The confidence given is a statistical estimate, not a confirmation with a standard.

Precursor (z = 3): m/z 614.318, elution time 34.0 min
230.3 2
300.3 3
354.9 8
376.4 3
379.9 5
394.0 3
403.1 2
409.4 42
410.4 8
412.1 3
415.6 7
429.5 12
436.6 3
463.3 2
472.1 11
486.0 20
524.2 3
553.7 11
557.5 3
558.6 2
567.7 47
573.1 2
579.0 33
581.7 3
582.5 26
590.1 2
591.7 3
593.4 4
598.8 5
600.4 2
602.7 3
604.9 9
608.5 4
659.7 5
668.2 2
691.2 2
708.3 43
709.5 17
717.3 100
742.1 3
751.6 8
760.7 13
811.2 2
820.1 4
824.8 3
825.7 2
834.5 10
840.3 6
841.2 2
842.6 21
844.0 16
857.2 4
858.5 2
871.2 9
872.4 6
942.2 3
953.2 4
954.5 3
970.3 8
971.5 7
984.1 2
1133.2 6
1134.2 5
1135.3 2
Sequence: [+229.1629]-ERPSSAIYPSDSFR
Confidence: almost certain
Close rivals: none
Modified residues: a TMT 6/10/11-plex tag on the N-terminus | Molecular formula: C78[13C]4H126N21[15N]O26 | Share of listed intensity explained: 57% | Backbone bonds with an ion: 7 of 13 | Protein: Rho guanine nucleotide exchange factor 2 (ARHGEF2, Q92974) | Residues: 118-131 | Organism: Homo sapiens | Precursor neutral mass: 1839.932 Da | Order not shown by the fragments: R2-A6, P9-S10, F13-R14
Marked peaks: 354.9 = y6++, 409.4 = y3+, 410.4 = y3+ isotope, 429.5 = b6++, 486.0 = b7++, 524.2 = y4+, 567.7 = b8++, 691.2 = y6-NH3+, 708.3 = y6+, 709.5 = y6+ isotope, 717.3 = b11++, 742.1 = y13++, 760.7 = b12++, 840.3 = b6-NH3+, 841.2 = b6-NH3+ isotope, 871.2 = y7+, 872.4 = y7+ isotope, 970.3 = b7+

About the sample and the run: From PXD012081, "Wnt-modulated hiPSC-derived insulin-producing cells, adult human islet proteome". This one is from Homo sapiens. Conditions of this sample: run type: fraction series; material: hiPSC-derived pancreatic endocrine cells and adult pancreatic islets (mixed in TMT pool); extract: basic pH reversed-phase peptide fraction. Enzymatic digestion was performed using trypsin. Which instrument and fragmentation? Orbitrap Fusion and CID. Fragments were measured at unit resolution, so match them within 0.5 m/z.